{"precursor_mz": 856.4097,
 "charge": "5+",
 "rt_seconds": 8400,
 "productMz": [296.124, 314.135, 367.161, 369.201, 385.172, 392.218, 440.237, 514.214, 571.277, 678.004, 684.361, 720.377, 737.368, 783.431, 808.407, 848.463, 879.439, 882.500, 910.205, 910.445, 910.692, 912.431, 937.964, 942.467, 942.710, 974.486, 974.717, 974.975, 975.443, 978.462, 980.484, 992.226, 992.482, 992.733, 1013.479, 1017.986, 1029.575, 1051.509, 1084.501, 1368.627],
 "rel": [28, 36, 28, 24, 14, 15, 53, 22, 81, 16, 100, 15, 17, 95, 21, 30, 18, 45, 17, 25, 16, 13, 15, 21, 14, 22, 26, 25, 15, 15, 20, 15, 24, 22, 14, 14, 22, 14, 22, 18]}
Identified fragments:
| m/z | ion |
|---|---|
| 369.201 | y(3) +HGR |
| 440.237 | y(4) +A |
| 571.277 | y(5) +M |
| 684.361 | y(6) +L |
| 783.431 | y(7) +V |
| 392.218 | y(7)^2 |
| 882.500 | y(8) +V |
| 1029.575 | y(9) +F |
| 314.135 | b(3) +DPT |
| 385.172 | b(4) +A |
| 514.214 | b(5) +E |
| 1368.627 | b(36)^3 |
| 296.124 | b(3)-H2O |
| 367.161 | b(4)-H2O |
Likeliest peptide: DPTAEQFQEELEKFQQAIDSREDPVSC(cam)AFVVLMAHGR [90%]
PTMs: carbamidomethylation on C27
Molecular formula: C185H285N51O62S2
Monoisotopic mass: 4277.0158 Da
Error: -0.8 ppm
Intensity explained: 54%
Backbone bonds with an ion: 11 of 36
Neutral mass: 4277.012 Da
Order taken from the database: D1-T3, Q6-A28, H35-G36

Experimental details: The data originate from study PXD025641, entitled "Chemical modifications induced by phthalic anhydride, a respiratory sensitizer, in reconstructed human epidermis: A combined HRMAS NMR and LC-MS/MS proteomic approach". Sample source (organism): Homo sapiens. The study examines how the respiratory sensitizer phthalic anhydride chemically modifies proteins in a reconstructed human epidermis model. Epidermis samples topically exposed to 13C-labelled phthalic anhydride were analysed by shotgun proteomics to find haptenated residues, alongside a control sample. Conditions of this sample: material: reconstructed human epidermis. Protease for the digest: trypsin. Spectra were acquired on Q Exactive HF.